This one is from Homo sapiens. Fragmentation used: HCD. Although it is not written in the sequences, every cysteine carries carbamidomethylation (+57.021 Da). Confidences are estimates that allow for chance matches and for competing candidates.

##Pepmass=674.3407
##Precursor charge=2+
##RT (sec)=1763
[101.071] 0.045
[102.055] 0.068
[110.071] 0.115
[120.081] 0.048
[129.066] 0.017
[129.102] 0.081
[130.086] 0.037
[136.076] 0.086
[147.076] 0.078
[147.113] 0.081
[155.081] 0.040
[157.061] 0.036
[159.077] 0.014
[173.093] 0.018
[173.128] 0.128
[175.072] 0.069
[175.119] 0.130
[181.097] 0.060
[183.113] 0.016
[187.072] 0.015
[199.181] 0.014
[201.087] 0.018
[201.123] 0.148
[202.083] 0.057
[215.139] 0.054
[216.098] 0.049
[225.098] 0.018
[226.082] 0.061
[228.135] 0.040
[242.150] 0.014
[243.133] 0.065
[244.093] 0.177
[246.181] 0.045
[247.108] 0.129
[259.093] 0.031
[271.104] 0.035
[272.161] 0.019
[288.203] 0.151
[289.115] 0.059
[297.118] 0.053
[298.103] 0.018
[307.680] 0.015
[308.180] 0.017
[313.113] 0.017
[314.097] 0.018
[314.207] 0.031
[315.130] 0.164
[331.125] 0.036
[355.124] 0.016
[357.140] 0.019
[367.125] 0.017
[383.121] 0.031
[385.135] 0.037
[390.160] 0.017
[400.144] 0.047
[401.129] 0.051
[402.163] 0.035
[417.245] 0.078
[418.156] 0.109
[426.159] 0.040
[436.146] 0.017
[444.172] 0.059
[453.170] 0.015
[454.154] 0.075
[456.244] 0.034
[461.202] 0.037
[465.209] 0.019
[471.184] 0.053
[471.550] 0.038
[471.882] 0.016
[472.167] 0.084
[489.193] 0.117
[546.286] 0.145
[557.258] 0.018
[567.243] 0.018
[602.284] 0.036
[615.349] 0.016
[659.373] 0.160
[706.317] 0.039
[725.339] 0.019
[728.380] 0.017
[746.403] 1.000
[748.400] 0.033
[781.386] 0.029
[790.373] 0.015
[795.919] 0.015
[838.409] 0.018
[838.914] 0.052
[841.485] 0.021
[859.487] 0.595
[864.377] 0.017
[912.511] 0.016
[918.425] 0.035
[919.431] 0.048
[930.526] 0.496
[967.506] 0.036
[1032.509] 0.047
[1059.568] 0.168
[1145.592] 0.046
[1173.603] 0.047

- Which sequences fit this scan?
  SSNEAISLEEIR - 99%

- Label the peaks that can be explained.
  102.055 immonium E
147.076 a2
157.061 b2-H2O
173.093 int. EA-CO
173.128 int. IS-CO
175.072 b2
175.119 y1
183.113 int. IS-H2O
201.087 int. EA
201.123 int. IS
202.083 int. SN
215.139 int. LE-CO
216.098 int. NE-CO
226.082 int. NE-H2O
243.133 int. LE
244.093 int. NE
259.093 int. EE
271.104 b3-H2O
272.161 int. AIS
288.203 y2
289.115 b3
297.118 int. NEA-H2O
313.113 int. SNE-H2O
314.207 int. ISL
315.130 int. NEA
331.125 int. SNE
390.160 a4
400.144 b4-H2O
401.129 b4-NH3
402.163 int. SNEA
417.245 y3
418.156 b4
461.202 a5
471.184 b5-H2O
472.167 b5-NH3
489.193 b5
546.286 y4
659.373 y5
746.403 y6
841.485 y7-H2O
859.487 y7
912.511 y8-H2O
930.526 y8
1059.568 y9
1173.603 y10

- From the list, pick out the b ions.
  b2, b3, b4 and b5.

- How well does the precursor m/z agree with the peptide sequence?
  The theoretical value, m/z 674.3412, yields a relative error of -0.7 ppm.